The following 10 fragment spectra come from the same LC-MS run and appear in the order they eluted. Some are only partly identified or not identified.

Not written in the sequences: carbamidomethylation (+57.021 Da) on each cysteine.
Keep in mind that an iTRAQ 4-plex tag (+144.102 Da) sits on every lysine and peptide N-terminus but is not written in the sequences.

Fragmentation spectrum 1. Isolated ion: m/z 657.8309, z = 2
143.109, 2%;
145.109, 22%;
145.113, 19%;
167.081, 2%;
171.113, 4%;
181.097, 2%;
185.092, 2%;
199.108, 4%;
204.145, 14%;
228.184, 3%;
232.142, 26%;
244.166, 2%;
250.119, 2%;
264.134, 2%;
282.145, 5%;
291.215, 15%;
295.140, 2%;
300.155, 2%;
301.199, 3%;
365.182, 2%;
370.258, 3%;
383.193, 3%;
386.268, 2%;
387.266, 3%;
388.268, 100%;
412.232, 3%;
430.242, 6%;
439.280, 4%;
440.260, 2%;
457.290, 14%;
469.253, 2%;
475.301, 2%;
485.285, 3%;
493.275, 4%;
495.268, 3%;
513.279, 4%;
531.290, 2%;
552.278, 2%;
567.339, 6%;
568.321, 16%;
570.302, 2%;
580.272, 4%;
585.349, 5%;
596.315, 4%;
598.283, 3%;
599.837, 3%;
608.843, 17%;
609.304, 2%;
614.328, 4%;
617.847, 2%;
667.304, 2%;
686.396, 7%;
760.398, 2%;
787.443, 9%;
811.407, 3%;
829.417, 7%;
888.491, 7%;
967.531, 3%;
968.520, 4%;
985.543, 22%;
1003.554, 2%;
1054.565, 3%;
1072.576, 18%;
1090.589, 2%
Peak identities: 291.215: y1, 388.268: y2, 232.142: b1, 430.242: b3, 531.290: b4, 760.398: b6, 370.258: y2-H2O, 457.290: y3-H3PO4, 585.349: y4-H3PO4, 686.396: y5-H3PO4, 787.443: y6-H3PO4, 888.491: y7-H3PO4, 985.543: y8-H3PO4, 493.275: y8-H3PO4^2, 412.232: b3-H2O, 513.279: b4-H2O, 614.328: b5-H2O, 829.417: b7-H3PO4, 204.145: a1, 301.199: a2, 608.843: p-H3PO4^2, 171.113: int. PT-CO, 181.097: int. PT-H2O, 199.108: int. PT, 282.145: int. PTT-H2O, 300.155: int. PTT, 145.109: cleaved tag
Call: SPTTTQS[Phospho]PK (high, 98%)
Modifications: phosphorylation on S7 | Source protein: E3 ubiquitin-protein ligase TRIP12 (Trip12, G5E870) | Organism: Mus musculus | Measured neutral mass: 1313.647 Da

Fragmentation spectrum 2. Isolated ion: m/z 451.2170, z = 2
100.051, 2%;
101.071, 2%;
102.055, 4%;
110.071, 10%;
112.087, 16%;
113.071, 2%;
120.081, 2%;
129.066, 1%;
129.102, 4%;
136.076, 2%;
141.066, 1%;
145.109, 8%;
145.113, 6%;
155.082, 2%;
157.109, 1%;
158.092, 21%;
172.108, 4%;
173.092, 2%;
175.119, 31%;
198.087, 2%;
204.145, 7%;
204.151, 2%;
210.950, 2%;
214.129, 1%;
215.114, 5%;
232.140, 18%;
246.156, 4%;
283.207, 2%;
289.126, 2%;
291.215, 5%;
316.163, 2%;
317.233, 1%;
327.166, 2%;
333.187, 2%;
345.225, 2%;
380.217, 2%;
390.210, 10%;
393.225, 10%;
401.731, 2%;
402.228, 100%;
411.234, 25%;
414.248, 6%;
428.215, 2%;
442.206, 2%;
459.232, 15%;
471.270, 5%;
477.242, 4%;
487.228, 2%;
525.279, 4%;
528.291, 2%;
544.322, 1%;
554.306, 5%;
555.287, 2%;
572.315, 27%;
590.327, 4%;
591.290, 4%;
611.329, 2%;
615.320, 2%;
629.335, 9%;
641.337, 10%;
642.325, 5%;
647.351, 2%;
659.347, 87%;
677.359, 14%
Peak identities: 175.119: y1, 333.187: y3, 390.210: y4, 232.140: b1, 345.225: b2, 157.109: y1-H2O, 158.092: y1-NH3, 214.129: y2-H2O, 215.114: y2-NH3, 316.163: y3-NH3, 459.232: y5-H3PO4, 414.248: b3-H3PO4, 471.270: b4-H3PO4, 572.315: b5-H3PO4, 629.335: b6-H3PO4, 204.145: a1, 317.233: a2, 402.228: p-H3PO4^2, 442.206: p-H2O^2, 112.087: immonium R-NH3, 145.109: cleaved tag
Call: SLS[Phospho]GTGR (low, 55%); else S[Phospho]LSGTGR (low, 45%)
The doubt is over which residue is modified.
Measured neutral mass: 900.419 Da

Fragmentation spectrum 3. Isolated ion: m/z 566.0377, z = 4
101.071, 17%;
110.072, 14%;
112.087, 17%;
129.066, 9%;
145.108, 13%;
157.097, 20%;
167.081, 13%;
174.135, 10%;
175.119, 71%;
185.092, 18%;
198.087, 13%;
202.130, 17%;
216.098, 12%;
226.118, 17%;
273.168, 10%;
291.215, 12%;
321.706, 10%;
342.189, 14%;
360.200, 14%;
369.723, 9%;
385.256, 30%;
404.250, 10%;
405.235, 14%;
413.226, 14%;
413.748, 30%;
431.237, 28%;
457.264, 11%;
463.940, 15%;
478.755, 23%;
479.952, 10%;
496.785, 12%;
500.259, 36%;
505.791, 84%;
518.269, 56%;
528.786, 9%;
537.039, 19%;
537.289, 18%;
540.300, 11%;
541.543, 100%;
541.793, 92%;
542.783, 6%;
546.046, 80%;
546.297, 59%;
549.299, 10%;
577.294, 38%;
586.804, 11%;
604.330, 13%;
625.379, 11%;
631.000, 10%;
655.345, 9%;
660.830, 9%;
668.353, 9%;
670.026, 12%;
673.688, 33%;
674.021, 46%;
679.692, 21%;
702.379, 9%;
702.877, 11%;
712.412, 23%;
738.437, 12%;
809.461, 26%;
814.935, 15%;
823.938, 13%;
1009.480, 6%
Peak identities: 175.119: y1, 385.256: y3, 321.706: y5^2, 413.748: y7^2, 457.264: y8^2, 505.791: y9^2, 202.130: b1, 273.168: b2, 360.200: b3, 431.237: b4, 518.269: b5, 478.755: b9^2, 542.783: b10^2, 625.379: y5-NH3, 712.412: y6-NH3, 809.461: y7-NH3, 405.235: y7-NH3^2, 496.785: y9-H2O^2, 540.300: y10-H3PO4^2, 604.330: y11-H3PO4^2, 342.189: b3-H2O, 413.226: b4-H2O, 500.259: b5-H2O, 577.294: b11-H3PO4^2, 174.135: a1, 541.543: p-H3PO4^4, 157.097: int. SP-CO, 167.081: int. SP-H2O, 185.092: int. SP, 226.118: int. PQ, 101.071: immonium Q, 112.087: immonium R-NH3, 145.108: cleaved tag, 541.793: p-H3PO4^4+i
Call: GASASPQGRQS[Phospho]PSPSTRPIR (high, 98%)
Modifications: phosphorylation on S11 | Source protein: Serine/arginine repetitive matrix protein 1 (Srrm1, Q52KI8) | Organism: Mus musculus | Measured neutral mass: 2260.122 Da

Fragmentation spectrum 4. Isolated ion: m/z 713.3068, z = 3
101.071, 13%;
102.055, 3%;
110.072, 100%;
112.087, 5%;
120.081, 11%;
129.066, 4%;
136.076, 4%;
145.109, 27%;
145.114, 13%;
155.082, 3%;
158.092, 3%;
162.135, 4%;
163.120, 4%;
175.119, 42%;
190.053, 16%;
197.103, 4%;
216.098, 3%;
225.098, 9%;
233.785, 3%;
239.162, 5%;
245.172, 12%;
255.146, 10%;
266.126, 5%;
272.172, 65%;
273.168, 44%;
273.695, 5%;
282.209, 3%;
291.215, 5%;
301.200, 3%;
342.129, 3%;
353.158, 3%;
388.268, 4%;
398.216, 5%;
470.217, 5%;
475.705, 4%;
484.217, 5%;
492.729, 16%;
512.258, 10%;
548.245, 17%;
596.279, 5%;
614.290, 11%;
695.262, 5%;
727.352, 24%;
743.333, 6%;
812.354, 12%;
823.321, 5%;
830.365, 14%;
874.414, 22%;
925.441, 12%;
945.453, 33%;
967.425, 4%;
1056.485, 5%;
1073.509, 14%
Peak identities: 175.119: y1, 272.172: y2, 273.168: b1, 614.290: b4, 743.333: b5, 830.365: b6, 967.425: b7, 484.217: b7^2, 548.245: b8^2, 158.092: y1-NH3, 255.146: y2-NH3, 398.216: y4-H3PO4, 512.258: y5-H3PO4, 727.352: y7-H3PO4, 874.414: y8-H3PO4, 945.453: y9-H3PO4, 1073.509: y10-H3PO4, 596.279: b4-H2O, 812.354: b6-H2O, 475.705: b7-NH3^2, 245.172: a1, 197.103: int. SH-CO, 216.098: int. SQ, 225.098: int. SH, 266.126: int. HQ, 342.129: int. PED, 353.158: int. SHQ, 695.262: int. PEDESH, 101.071: immonium Q, 102.055: immonium E, 110.072: immonium H, 112.087: immonium R-NH3, 120.081: immonium F, 145.109: cleaved tag
Call: QPEDESHQAFSQNGS[Phospho]PR (high, 99%)
Modifications: phosphorylation on S15 | Source protein: Membrane-associated guanylate kinase, WW and PDZ domain-containing protein 3 (Magi3, Q9EQJ9) | Organism: Mus musculus | Measured neutral mass: 2136.899 Da

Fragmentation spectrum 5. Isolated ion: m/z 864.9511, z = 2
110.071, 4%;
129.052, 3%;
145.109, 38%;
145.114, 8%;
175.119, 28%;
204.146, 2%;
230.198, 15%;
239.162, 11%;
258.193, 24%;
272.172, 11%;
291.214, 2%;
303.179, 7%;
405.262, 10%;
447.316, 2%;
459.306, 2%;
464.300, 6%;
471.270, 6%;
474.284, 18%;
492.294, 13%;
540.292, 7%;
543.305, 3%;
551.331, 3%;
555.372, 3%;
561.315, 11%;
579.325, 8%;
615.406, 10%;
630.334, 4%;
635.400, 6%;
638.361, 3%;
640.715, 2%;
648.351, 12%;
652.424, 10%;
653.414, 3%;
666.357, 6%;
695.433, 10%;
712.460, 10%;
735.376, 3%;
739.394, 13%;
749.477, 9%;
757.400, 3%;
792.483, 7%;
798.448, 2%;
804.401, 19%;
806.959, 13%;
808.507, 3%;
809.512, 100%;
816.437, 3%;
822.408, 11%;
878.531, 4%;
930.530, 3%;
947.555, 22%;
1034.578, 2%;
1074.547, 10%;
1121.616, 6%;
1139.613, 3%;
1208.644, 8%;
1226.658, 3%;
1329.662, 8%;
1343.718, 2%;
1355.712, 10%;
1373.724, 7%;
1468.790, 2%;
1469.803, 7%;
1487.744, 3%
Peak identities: 175.119: y1, 447.316: y2, 615.406: y4, 712.460: y5, 809.512: y6, 258.193: b1, 405.262: b2, 492.294: b3, 579.325: b4, 666.357: b5, 695.433: y5-NH3, 792.483: y6-NH3, 878.531: y7-H3PO4, 1226.658: y11-H3PO4, 1373.724: y12-H3PO4, 474.284: b3-H2O, 561.315: b4-H2O, 648.351: b5-H2O, 735.376: b6-H2O, 822.408: b7-H3PO4, 230.198: a1, 464.300: a3, 551.331: a4, 638.361: a5, 635.400: int. PPPAK, 145.109: cleaved tag
Call: LFSSSSS[Phospho]PPPAKR (fairly high, 95%)
Modifications: phosphorylation on S7 | Source protein: C-Jun-amino-terminal kinase-interacting protein 3 (Mapk8ip3, Q9ESN9) | Organism: Mus musculus | Measured neutral mass: 1727.888 Da

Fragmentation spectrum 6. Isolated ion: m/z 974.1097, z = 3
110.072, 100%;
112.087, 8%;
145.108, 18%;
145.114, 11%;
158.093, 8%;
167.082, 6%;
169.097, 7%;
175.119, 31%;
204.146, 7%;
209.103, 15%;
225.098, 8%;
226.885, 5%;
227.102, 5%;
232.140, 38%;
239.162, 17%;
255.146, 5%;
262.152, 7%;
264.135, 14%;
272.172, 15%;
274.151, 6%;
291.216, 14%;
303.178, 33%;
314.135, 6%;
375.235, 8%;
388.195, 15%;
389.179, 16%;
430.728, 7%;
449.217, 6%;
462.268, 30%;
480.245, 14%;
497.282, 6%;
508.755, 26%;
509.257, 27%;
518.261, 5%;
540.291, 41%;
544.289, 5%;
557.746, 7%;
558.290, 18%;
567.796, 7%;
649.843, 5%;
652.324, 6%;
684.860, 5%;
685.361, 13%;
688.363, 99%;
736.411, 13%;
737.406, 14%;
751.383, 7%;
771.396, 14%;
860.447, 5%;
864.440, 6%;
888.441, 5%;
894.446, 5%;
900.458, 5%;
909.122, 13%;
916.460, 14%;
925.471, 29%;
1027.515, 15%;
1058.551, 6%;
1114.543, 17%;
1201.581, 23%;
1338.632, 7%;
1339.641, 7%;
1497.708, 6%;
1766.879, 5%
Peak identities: 175.119: y1, 262.152: y2, 375.235: y3, 462.268: y4, 688.363: y6, 232.140: b1, 303.178: b2, 557.746: b10^2, 158.093: y1-NH3, 771.396: y7-H3PO4, 1027.515: y10-H3PO4, 1114.543: y11-H3PO4, 1201.581: y12-H3PO4, 1338.632: y13-H3PO4, 540.291: b5-H3PO4, 751.383: b7-H3PO4, 888.441: b8-H3PO4, 480.245: b9-H3PO4^2, 508.755: b10-H3PO4^2, 558.290: b11-H3PO4^2, 204.146: a1, 169.097: int. AP, 209.103: int. HA, 225.098: int. HS, 227.102: int. PE, 314.135: int. PES, 110.072: immonium H, 112.087: immonium R-NH3, 145.108: cleaved tag, 509.257: b10-H3PO4^2+i, 1339.641: y13-H3PO4+i
Call: SAPAS[Phospho]PNHAGVLSAHSSGAQT[Phospho]PESLSR (high, 99%)
Modifications: phosphorylation on S5 and phosphorylation on T21 | Source protein: Forkhead box protein K2 (Foxk2, Q3UCQ1) | Organism: Mus musculus | Measured neutral mass: 2919.307 Da

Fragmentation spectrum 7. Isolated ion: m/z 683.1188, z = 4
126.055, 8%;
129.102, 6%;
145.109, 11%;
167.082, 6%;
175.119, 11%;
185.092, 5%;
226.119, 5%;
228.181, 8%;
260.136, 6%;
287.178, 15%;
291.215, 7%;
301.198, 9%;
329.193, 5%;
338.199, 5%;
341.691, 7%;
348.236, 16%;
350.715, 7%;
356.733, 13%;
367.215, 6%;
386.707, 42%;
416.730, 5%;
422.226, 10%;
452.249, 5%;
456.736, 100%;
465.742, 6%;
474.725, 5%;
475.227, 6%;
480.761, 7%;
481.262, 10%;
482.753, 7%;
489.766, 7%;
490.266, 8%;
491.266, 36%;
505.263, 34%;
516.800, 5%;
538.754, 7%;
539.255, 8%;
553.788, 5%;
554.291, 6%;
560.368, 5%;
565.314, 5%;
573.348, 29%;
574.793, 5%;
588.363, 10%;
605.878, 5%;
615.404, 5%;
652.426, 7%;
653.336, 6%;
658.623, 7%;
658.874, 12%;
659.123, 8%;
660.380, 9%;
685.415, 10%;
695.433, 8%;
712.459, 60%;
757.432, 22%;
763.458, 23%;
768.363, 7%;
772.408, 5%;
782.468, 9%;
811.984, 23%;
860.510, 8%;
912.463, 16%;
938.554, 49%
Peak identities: 175.119: y1, 615.404: y4, 712.459: y5, 356.733: y5^2, 938.554: y7, 605.878: y8^2, 763.458: y11^2, 811.984: y12^2, 860.510: y13^2, 260.136: b1, 329.193: b4^2, 772.408: b5, 386.707: b5^2, 422.226: b6^2, 695.433: y5-NH3, 912.463: b7-H3PO4, 456.736: b7-H3PO4^2, 505.263: b8-H3PO4^2, 553.788: b9-H3PO4^2, 658.623: p-H3PO4^4, 588.363: int. PAFK, 685.415: int. PPAFK, 782.468: int. PPPAFK, 145.109: cleaved tag, 554.291: b9-H3PO4^2+i, 658.874: p-H3PO4^4+i, 659.123: p-H3PO4^4+2i
Call: DQLRDAS[Phospho]PPPAFKPEPPKAR (high, 99%)
Modifications: phosphorylation on S7 | Source protein: Tight junction protein 2 (Tjp2, Q9Z0U1) | Organism: Mus musculus | Measured neutral mass: 2728.446 Da

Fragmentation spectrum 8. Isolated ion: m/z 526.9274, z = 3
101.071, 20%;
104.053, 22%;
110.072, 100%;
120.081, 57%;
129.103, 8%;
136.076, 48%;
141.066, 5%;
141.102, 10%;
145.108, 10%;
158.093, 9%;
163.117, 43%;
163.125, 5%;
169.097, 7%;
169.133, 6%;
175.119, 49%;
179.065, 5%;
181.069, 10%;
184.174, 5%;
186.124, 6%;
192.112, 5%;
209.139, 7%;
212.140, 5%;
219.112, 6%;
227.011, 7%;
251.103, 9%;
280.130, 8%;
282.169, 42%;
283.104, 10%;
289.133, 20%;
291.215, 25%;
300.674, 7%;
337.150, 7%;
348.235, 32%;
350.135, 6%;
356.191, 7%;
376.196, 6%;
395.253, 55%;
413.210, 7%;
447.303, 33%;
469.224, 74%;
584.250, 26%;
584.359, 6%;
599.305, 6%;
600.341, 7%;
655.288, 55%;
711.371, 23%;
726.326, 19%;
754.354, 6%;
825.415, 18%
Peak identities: 175.119: y1, 469.224: y3, 584.250: y4, 655.288: y5, 754.354: y6, 282.169: b1, 395.253: b2, 711.371: b5, 356.191: b5^2, 825.415: b6, 413.210: b6^2, 158.093: y1-NH3, 289.133: y2-NH3, 350.135: int. ADY, 101.071: immonium Q, 104.053: immonium M, 110.072: immonium H, 136.076: immonium Y, 145.108: cleaved tag
Call: HIMGQNVADYMR (high, 99%)
Modifications: only the fixed ones | Source protein: Large ribosomal subunit protein uL18 (Rpl5, P47962) | Organism: Mus musculus | Measured neutral mass: 1577.760 Da

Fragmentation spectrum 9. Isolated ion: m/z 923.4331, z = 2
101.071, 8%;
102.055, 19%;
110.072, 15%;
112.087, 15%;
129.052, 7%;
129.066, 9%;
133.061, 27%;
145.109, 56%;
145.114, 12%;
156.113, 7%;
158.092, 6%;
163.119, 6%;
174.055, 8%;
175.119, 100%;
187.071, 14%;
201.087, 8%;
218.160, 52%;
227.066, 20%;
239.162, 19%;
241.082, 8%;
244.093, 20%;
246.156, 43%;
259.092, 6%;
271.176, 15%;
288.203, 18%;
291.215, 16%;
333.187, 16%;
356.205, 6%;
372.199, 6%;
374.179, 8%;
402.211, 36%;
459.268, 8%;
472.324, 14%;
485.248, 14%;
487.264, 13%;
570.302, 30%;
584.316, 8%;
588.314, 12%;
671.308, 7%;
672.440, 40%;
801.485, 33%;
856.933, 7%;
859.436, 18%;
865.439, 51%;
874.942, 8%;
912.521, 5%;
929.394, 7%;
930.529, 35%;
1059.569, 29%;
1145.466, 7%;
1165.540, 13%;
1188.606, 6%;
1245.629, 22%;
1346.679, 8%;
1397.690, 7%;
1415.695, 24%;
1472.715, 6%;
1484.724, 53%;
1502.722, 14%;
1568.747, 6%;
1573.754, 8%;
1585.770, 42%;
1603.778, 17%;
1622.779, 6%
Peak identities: 175.119: y1, 288.203: y2, 472.324: y4, 672.440: y6, 801.485: y7, 930.529: y8, 1059.569: y9, 1188.606: y10, 1245.629: y11, 1346.679: y12, 246.156: b1, 333.187: b2, 158.092: y1-NH3, 271.176: y2-NH3, 912.521: y8-H2O, 1415.695: y13-H3PO4, 1502.722: y14-H3PO4, 402.211: b3-H3PO4, 1573.754: b14-H3PO4, 218.160: a1, 187.071: int. GE, 241.082: int. EE-H2O, 259.092: int. EE, 102.055: immonium E, 112.087: immonium R-NH3, 145.109: cleaved tag
Call: TSS[Phospho]TGEEEESLAILR (high, 98%)
Modifications: phosphorylation on S3 | Source protein: Guanine nucleotide exchange factor DBS (Mcf2l, Q64096) | Organism: Mus musculus | Measured neutral mass: 1844.852 Da

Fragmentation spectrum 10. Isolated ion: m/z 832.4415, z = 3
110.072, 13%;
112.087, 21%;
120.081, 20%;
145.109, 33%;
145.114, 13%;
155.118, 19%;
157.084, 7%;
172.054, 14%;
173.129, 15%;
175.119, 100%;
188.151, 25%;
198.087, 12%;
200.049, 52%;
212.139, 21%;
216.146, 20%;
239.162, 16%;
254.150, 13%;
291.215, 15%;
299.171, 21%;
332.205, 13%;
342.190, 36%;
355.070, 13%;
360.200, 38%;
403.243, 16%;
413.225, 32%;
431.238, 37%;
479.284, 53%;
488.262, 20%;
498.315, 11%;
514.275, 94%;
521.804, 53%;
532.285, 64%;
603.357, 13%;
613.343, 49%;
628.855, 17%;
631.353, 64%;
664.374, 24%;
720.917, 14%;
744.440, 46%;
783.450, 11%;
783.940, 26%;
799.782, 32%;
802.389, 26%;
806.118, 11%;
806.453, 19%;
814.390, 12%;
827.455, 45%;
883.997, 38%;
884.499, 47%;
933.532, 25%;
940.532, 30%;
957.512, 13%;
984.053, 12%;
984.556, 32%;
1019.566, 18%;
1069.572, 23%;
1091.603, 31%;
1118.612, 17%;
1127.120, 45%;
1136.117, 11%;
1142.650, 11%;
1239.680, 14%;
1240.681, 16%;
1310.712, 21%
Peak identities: 175.119: y1, 479.284: y9^2, 628.855: y12^2, 664.374: y13^2, 720.917: y14^2, 216.146: b1, 360.200: b3, 431.238: b4, 532.285: b5, 631.353: b6, 744.440: b7, 498.315: y4-NH3, 940.532: y9-NH3, 1069.572: y10-NH3, 1239.680: y12-NH3, 1310.712: y13-NH3, 783.940: y16-H3PO4^2, 827.455: y17-H3PO4^2, 883.997: y18-H3PO4^2, 933.532: y19-H3PO4^2, 984.053: y20-H3PO4^2, 1019.566: y21-H3PO4^2, 1091.603: y23-H3PO4^2, 342.190: b3-H2O, 413.225: b4-H2O, 514.275: b5-H2O, 613.343: b6-H2O, 957.512: b10-H3PO4, 188.151: a1, 332.205: a3, 403.243: a4, 603.357: a6, 799.782: p-H3PO4^3, 112.087: immonium R-NH3, 145.109: cleaved tag, 884.499: y18-H3PO4^2+i, 1240.681: y12-NH3+i
Call: AGSATVLSGS[Phospho]IAGLEGGSQLALRR (fairly high, 90%); else AGSATVLS[Phospho]GSIAGLEGGSQLALRR (very low, 5%)
The doubt is over which residue is modified.
Modifications: phosphorylation on S10 | Source protein: Unconventional myosin-XVIIIa (Myo18a, Q9JMH9) | Organism: Mus musculus | Measured neutral mass: 2494.303 Da

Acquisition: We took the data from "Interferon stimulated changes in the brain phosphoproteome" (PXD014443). Source organism: Mus musculus. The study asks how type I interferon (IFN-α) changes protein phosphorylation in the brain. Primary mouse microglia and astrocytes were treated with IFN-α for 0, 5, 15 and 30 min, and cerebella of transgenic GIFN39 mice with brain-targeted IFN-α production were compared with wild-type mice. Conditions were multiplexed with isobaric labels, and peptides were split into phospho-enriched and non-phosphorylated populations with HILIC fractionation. Experimental condition: material: primary astrocytes; extract: singly phosphorylated peptides; fraction: 2. Digestion was done with trypsin. Instrument = Q Exactive.